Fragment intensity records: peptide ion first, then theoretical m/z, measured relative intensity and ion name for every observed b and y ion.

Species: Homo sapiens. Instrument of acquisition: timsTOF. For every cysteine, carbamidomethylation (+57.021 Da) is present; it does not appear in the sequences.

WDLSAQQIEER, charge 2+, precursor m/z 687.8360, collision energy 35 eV
302.114 62 b2
304.162 32 y2
415.198 64 b3
433.204 38 y3
502.230 56 b4
546.288 35 y4
573.267 32 b5
674.347 60 y5
701.325 86 b6
802.405 58 y6
829.384 47 b7
873.442 94 y7
942.468 39 b8
960.474 100 y8
1071.510 58 b9
1073.559 52 y9
1188.585 37 y10

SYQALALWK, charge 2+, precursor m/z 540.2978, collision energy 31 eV
251.103 56 b2
333.192 44 y2
379.161 86 b3
446.276 46 y3
517.313 69 y4
630.397 70 y5
701.434 100 y6
829.493 49 y7
992.556 57 y8

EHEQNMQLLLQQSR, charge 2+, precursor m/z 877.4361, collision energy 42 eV
267.109 66 b2
396.151 55 b3
518.268 100 y4
524.210 50 b4
631.352 38 y5
638.253 48 b5
744.436 42 y6
857.520 21 y7
897.352 34 b7
985.579 41 y8
1010.436 10 b8
1236.604 19 b10
1487.764 8 y12

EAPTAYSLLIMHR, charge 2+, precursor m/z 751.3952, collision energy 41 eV
312.178 66 y2
443.218 19 y3
556.302 15 y4
633.288 31 b6
669.386 74 y5
720.320 29 b7
782.471 19 y6
833.404 33 b8
869.503 100 y7
1032.566 25 y8
1059.572 14 b10
1103.603 24 y9
1204.651 38 y10
1301.703 19 y11

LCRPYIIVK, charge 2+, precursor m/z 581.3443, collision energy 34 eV
246.181 46 y2
359.265 38 y3
430.223 76 b3
527.276 56 b4
690.339 54 b5
732.465 24 y6
803.423 71 b6
888.567 13 y7
916.507 100 b7
1015.576 41 b8

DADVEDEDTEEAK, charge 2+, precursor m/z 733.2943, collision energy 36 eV
302.098 62 b3
347.193 35 y3
401.167 10 b4
530.209 38 b5
577.283 51 y5
692.310 45 y6
774.279 42 b7
821.352 6 y7
889.306 19 b8
936.379 22 y8
990.353 29 b9
1065.422 100 y9
1164.490 29 y10
1279.517 11 y11

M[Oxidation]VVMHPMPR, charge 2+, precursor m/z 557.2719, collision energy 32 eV
247.111 21 b2
346.180 17 b3
500.265 100 y4
614.279 13 b5
637.324 24 y5
768.364 27 y6
842.372 25 b7
867.433 27 y7
966.501 7 y8

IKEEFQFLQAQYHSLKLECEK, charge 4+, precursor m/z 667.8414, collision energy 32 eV
436.186 24 y3
461.737 49 b7++
500.271 28 b4
518.279 35 b8++
565.229 40 y4
582.308 49 b9++
647.340 54 b5
653.827 32 y10++
678.313 54 y5
717.856 59 y11++
753.375 96 y12++
763.388 49 b12++
775.398 45 b6
806.408 59 y6
817.404 100 y13++
873.946 53 y14++
919.492 20 y7
922.467 58 b7
931.975 15 b15++
947.480 39 y15++
1006.524 14 y8
1035.551 27 b8
1143.583 32 y9

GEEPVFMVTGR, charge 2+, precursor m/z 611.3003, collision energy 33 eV
316.114 47 b3
333.188 46 y3
432.257 100 y4
563.297 46 y5
710.365 68 y6
790.344 46 b7
809.434 74 y7
906.487 63 y8
990.460 51 b9
1035.529 50 y9